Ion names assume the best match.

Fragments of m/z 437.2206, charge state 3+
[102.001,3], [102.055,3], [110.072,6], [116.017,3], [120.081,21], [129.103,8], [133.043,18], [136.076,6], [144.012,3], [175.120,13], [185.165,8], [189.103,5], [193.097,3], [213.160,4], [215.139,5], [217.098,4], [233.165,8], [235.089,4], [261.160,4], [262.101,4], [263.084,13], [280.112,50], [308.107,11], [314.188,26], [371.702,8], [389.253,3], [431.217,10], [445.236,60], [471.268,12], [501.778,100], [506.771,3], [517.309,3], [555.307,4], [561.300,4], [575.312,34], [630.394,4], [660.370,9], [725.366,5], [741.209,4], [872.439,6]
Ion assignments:
y1 175.120
y4 471.268
y5^2 314.188
y6^2 371.702
y7^2 445.236
y8^2 501.778
y9^2 575.312
b2 308.107
y6-17 725.366
y7-17 872.439
a1 133.043
a2 280.112
precursor-18^3 431.217
FI-28 internal 233.165
FI internal 261.160
imm F 120.081
Likeliest peptide: C[+57.0215]FIFDRPAQR, 99%
Modifications: carbamidomethylation on C1
Molecular formula: C58H88N18O15S
Precursor mass error: +0.2 ppm
Cleavages seen: 7 of 9
Organism: Mus musculus
Order not fixed by the main ion series: P7-Q9

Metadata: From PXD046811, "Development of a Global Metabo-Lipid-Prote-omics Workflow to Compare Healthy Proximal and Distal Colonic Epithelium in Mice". Organism of origin: Mus musculus. Sample details: genotype: wild type; health: healthy. Protein cleavage by trypsin. The spectra come from Q Exactive HF-X, and fragmentation was by HCD.